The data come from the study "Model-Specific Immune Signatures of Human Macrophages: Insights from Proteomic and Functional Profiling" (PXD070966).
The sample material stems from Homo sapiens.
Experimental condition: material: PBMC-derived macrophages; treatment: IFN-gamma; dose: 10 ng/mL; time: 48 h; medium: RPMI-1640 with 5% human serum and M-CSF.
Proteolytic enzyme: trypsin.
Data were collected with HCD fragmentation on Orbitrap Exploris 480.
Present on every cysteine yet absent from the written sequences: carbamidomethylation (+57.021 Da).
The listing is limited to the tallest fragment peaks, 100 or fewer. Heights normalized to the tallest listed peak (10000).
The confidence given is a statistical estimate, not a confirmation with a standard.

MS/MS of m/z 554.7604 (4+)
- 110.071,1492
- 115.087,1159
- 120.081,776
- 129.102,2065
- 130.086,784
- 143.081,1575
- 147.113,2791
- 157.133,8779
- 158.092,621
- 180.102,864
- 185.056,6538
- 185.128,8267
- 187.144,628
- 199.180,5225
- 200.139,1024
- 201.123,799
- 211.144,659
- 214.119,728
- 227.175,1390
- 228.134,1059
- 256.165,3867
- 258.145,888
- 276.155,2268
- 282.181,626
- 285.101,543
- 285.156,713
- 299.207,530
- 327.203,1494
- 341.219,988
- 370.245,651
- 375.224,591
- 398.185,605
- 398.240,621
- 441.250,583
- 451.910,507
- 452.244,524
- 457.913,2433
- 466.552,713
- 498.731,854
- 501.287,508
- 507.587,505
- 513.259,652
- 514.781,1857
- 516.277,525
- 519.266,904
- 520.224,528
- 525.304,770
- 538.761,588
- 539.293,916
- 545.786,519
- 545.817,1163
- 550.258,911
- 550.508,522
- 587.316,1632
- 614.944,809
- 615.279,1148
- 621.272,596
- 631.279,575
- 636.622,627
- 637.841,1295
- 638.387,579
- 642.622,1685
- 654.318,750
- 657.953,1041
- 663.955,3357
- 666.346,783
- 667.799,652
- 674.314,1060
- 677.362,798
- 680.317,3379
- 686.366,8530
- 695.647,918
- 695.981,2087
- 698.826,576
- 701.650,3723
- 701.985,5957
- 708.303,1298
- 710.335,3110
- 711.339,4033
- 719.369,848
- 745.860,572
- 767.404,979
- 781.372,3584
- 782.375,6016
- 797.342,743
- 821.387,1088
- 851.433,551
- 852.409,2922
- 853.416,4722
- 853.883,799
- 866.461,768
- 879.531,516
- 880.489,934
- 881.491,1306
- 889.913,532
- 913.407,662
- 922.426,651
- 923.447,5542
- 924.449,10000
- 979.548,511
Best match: LLM(+15.99)HLEEM(+15.99)QHTISTDEEK (99%)
Modifications: oxidation on M3 and oxidation on M8
Formula: C92H150N24O35S2
Bond coverage: 10 of 17
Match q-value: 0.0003
Protein: Rho guanine nucleotide exchange factor 1 (ARHGEF1, Q92888)
Position in protein: 197-214
Protein's organism: Homo sapiens
Neutral mass: 2215.012 Da
Peak annotations: y17+++ isotope 701.985; a2+ 199.180; y17+++ 701.650; y16+++ 663.955; y1+ 147.113; y2+ 276.155; y1-H2O+ 129.102; imm(H) 110.071; b2+ 227.175; y6+ 708.303; y15+++ isotope 615.279; y7+ 821.387; prec-H2O++++ 550.258; y2-H2O+ 258.145; y15+++ 614.944; y1-NH3+ 130.086; y15-NH3++ 913.407; y11++ 667.799; y5+ 621.272; prec-CH4SO++++ 538.761; b12-H2O++ 745.860; y4+ 520.224; prec-NH3++++ 550.508
Likely also present: ALAAAGYDVEK, charge 2, m/z 554.29; its peaks: b2+ 185.128; b3+ 256.165; b4+ 327.203; y3+ 375.224; b5+ 398.240; y6+ 710.335; y7+ 781.372; y8+ 852.409; y9+ 923.447